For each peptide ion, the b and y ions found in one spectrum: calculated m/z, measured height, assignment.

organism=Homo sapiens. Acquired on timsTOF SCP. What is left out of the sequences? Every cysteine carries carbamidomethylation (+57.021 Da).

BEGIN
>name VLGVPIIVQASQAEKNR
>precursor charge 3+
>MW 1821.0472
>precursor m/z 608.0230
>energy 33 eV
ProductMz	Intensity [%]	Ion
213.16	88	b2
270.18	28	b3
369.25	30	b4
516.27	86	y9²⁺
546.30	68	y4
565.80	85	y10²⁺
617.34	54	y5
622.34	70	y11²⁺
692.47	34	b7
727.41	100	y13²⁺
745.40	81	y6
832.43	43	y7
903.46	96	y8
1031.52	34	y9
1130.59	55	y10
1243.68	12	y11
END

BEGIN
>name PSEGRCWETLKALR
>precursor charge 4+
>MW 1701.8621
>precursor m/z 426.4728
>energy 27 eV
ProductMz	Intensity [%]	Ion
288.20	39	y2
359.24	100	y3
487.34	64	y4
527.26	17	b5
600.42	27	y5
701.47	32	y6
830.51	7	y7
873.37	33	b7
END

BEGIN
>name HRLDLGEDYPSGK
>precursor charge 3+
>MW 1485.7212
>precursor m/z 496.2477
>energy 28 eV
ProductMz	Intensity [%]	Ion
204.13	42	y2
261.64	100	b4²⁺
276.14	30	y5²⁺
291.17	33	y3
294.17	27	b2
318.18	35	b5²⁺
346.70	43	b6²⁺
388.22	95	y4
407.25	21	b3
411.22	42	b7²⁺
426.69	23	y8²⁺
468.73	89	b8²⁺
522.28	16	b4
550.26	14	b9²⁺
551.28	51	y5
597.29	13	y11²⁺
598.79	21	b10²⁺
635.36	44	b5
642.30	7	b11²⁺
666.31	30	y6
675.34	14	y12²⁺
692.38	23	b6
795.35	14	y7
821.43	19	b7
852.37	31	y8
936.45	15	b8
965.46	14	y9
1099.52	18	b9
END

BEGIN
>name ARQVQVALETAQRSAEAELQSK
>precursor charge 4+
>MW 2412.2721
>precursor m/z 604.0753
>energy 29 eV
ProductMz	Intensity [%]	Ion
292.17	100	b5²⁺
338.19	92	y6²⁺
377.22	46	b7²⁺
455.27	52	b4
475.29	41	y4
583.33	35	b5
675.37	49	y6
682.40	22	b6
753.44	19	b7
774.39	58	y14²⁺
830.93	78	y15²⁺
866.45	52	y16²⁺
END

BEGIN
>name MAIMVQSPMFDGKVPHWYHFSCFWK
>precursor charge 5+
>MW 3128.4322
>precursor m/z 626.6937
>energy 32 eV
ProductMz	Intensity [%]	Ion
316.17	90	b3
333.19	53	y2
447.21	42	b4
480.26	10	y3
546.28	64	b5
587.76	40	y8²⁺
640.29	100	y4
674.34	20	b6
680.80	10	y9²⁺
727.32	41	y5
797.86	46	y11²⁺
847.39	41	y12²⁺
874.39	10	y6
1011.45	29	y7
1071.00	39	y16²⁺
END

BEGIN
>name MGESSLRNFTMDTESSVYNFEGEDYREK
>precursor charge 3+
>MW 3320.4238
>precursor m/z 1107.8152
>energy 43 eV
ProductMz	Intensity [%]	Ion
432.26	53	y3
511.74	95	b9²⁺
562.26	54	b10²⁺
595.32	49	y4
643.79	81	y10²⁺
685.30	100	b12²⁺
725.32	67	y11²⁺
761.36	35	b7
800.34	66	b14²⁺
896.41	40	y7
976.93	84	y16²⁺
1025.45	21	y8
1034.44	28	y17²⁺
1286.56	50	y10
END

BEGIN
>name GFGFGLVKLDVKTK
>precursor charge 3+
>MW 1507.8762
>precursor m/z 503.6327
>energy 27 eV
ProductMz	Intensity [%]	Ion
262.12	27	b3
376.26	50	y3
409.19	29	b4
416.27	9	y7²⁺
465.80	55	y8²⁺
475.32	55	y4
522.34	62	y9²⁺
550.86	100	y10²⁺
590.35	14	y5
624.39	35	y11²⁺
652.90	78	y12²⁺
703.43	26	y6
831.53	22	y7
930.60	31	y8
END

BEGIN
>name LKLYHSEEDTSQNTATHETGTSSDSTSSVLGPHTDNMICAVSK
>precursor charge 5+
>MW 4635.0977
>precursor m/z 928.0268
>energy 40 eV
ProductMz	Intensity [%]	Ion
234.14	92	y2
461.73	70	y8²⁺
558.27	53	b9²⁺
564.28	43	y5
652.31	78	b11²⁺
655.39	8	b5
686.82	47	y12²⁺
715.33	60	y13²⁺
716.34	100	b12²⁺
742.42	24	b6
771.87	38	y14²⁺
823.89	71	b14²⁺
864.92	85	y16²⁺
908.44	21	y17²⁺
958.96	58	y18²⁺
1000.51	41	b8
1002.48	47	y19²⁺
1093.50	27	b19²⁺
END

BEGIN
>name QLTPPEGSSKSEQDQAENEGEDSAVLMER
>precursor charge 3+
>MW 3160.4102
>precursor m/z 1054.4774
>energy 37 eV
ProductMz	Intensity [%]	Ion
242.15	100	b2
304.16	95	y2
343.20	16	b3
435.20	11	y3
548.29	81	y4
647.35	40	y5
718.39	54	y6
739.83	64	y13²⁺
742.85	70	b14²⁺
775.34	25	y14²⁺
805.42	31	y7
839.37	88	y15²⁺
906.92	48	b17²⁺
920.45	43	y8
1049.49	83	y9
1106.51	27	y10
END

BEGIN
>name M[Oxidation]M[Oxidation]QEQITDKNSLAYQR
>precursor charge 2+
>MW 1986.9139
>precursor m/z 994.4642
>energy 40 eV
ProductMz	Intensity [%]	Ion
537.28	100	y4
552.18	64	b4
851.44	49	y7
979.53	51	y8
1195.61	85	y10
END

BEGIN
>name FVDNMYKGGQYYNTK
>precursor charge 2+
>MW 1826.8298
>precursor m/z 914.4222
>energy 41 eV
ProductMz	Intensity [%]	Ion
362.17	97	b3
362.20	56	y3
476.21	99	b4
525.27	71	y4
607.25	100	b5
688.33	71	y5
770.32	69	b6
816.39	56	y6
898.41	49	b7
930.43	69	y8
1058.53	13	y9
END

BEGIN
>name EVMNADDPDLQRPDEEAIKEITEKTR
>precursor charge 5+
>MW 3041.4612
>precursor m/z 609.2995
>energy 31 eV
ProductMz	Intensity [%]	Ion
229.12	37	b2
404.26	100	y3
502.79	65	y8²⁺
533.30	26	y4
559.33	61	y9²⁺
594.85	22	y10²⁺
634.35	75	y5
723.89	69	y12²⁺
747.44	63	y6
876.48	36	y7
1004.57	24	y8
1028.56	78	y17²⁺
END